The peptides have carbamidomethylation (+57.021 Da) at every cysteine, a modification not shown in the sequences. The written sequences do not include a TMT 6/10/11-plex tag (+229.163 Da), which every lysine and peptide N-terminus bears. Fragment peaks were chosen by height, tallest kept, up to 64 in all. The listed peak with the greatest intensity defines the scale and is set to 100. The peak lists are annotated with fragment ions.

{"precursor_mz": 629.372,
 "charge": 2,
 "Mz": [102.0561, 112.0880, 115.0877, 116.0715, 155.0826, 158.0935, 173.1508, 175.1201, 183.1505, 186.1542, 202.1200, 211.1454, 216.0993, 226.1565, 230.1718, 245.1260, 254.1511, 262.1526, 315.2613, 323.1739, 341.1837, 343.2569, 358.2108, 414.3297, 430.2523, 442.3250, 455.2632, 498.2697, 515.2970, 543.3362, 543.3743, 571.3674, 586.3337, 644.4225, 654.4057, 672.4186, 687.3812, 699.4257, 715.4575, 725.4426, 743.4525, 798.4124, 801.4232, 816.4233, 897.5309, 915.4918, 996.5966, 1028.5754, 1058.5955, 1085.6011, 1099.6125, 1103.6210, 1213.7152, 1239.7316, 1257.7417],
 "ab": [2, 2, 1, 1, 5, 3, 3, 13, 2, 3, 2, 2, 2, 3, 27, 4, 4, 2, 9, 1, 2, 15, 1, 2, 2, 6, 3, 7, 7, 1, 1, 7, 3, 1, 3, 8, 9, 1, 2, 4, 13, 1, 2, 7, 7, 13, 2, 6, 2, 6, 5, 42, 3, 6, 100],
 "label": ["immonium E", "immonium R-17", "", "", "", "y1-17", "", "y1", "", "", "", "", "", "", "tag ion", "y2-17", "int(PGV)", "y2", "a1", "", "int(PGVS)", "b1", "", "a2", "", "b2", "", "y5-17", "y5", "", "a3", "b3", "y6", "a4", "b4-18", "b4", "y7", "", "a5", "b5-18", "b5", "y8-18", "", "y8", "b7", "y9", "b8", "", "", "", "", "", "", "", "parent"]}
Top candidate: LVETAPGVSR
Assignment confidence: 0.99
Also possible: none in contention
Modified residues: only the fixed ones
Theoretical neutral mass: 1256.7291 Da
Bonds covered: 8 of 9
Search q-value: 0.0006
Source protein: CoA transferase subunit B (H16_A1332, Q0KBZ9)
Species: Cupriavidus necator
Order taken from the database: P6-G7

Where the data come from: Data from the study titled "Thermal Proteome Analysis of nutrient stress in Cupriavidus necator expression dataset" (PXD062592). The sample analysed here came from Cupriavidus necator H16. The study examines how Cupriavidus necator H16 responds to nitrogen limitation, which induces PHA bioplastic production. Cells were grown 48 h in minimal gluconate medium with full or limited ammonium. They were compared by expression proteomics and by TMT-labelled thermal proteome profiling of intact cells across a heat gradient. Experimental condition: strain: H16; material: cells. The peptides result from digestion with trypsin. The instrument was Q Exactive. Multiply charged fragments may be listed at their singly charged m/z, since the data were charge-deconvoluted.